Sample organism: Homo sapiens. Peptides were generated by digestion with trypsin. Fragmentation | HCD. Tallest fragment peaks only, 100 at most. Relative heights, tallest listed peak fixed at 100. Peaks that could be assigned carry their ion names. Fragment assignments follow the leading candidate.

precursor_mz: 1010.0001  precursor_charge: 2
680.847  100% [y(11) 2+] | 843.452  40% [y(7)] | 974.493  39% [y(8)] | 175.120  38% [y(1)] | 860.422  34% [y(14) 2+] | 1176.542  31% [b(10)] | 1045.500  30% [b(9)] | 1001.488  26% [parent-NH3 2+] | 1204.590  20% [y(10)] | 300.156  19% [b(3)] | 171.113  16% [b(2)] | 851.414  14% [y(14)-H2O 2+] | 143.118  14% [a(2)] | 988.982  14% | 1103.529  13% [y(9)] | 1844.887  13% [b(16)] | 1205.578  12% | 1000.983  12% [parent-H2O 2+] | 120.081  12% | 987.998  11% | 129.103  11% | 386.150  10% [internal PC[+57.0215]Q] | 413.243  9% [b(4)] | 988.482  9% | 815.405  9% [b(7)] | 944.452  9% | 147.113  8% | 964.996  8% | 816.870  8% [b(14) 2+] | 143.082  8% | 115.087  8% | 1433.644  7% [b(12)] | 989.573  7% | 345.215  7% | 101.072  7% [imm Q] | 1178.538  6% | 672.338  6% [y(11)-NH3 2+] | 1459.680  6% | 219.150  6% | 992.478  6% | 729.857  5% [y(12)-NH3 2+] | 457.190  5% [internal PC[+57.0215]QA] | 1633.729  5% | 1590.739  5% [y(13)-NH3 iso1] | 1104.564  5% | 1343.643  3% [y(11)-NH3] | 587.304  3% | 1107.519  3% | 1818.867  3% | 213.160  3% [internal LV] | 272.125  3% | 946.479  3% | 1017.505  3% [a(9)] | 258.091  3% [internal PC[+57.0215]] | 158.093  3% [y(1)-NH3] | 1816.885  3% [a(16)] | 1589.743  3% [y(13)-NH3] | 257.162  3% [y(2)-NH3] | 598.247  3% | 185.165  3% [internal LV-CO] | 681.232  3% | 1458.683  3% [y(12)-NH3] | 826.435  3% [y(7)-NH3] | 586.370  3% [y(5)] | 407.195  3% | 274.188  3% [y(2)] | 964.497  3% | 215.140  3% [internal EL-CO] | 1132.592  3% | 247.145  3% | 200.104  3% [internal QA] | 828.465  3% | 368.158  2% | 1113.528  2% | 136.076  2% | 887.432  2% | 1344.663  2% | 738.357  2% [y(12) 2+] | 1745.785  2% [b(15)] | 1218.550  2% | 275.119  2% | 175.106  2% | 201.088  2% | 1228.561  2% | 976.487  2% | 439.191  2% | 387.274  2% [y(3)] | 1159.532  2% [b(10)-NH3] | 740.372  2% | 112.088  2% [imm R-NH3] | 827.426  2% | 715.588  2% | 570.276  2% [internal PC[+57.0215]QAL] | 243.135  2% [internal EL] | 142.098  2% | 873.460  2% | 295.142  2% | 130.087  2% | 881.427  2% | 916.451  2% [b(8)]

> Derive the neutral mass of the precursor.
Using (m/z − 1.00728) × 2, the mass is 2017.986 Da.

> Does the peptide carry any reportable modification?
Yes, this peptide has carbamidomethylation on C12.

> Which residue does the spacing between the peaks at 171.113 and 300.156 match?
The gap equals 129.043 and corresponds to glutamate (E), which has a residue mass of 129.043.

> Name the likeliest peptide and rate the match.
AVELMDRTEMPC[+57.0215]QALVR
Match probability: 99%